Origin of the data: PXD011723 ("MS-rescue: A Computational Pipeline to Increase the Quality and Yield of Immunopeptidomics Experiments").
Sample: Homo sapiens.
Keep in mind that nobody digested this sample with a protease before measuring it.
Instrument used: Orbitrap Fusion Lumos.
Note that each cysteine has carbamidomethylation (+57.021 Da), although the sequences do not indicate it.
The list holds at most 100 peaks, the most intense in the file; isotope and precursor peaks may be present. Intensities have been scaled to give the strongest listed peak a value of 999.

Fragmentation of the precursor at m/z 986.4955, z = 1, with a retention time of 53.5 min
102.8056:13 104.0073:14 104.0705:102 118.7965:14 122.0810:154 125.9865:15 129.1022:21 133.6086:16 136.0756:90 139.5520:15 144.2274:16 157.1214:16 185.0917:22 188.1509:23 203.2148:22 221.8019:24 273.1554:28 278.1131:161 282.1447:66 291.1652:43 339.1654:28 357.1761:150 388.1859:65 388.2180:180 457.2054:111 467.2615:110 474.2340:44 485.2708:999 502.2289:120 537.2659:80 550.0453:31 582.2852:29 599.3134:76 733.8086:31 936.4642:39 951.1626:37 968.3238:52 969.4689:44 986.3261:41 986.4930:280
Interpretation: (pyro)-QIYNPPSGK (confidence 0.99)
Chemical formula: C45H67N11O14
Calculated monoisotopic mass: 985.4869 Da
Precursor error: +1.3 ppm
Intensity explained: 70%
Backbone bonds with an ion: 4 of 8
Protein match: Apoptosis inhibitor 5 (API5, Q9BZZ5)
Residues the ladder does not order: Q1-Y3, S7-K9
Labelled peaks: y5 = 485.27, prec = 986.49, y4 = 388.22, int YN = 278.11, b4 = 502.23, y5-H2O = 467.26, immonium Y = 136.08, y6 = 599.31, int PPS = 282.14, b3 = 388.19, prec-NH3 = 969.47, a4 = 474.23, y3 = 291.17, y6-NH3 = 582.29, y3-H2O = 273.16, int PPSG = 339.17, int PS = 185.09, y1-H2O = 129.10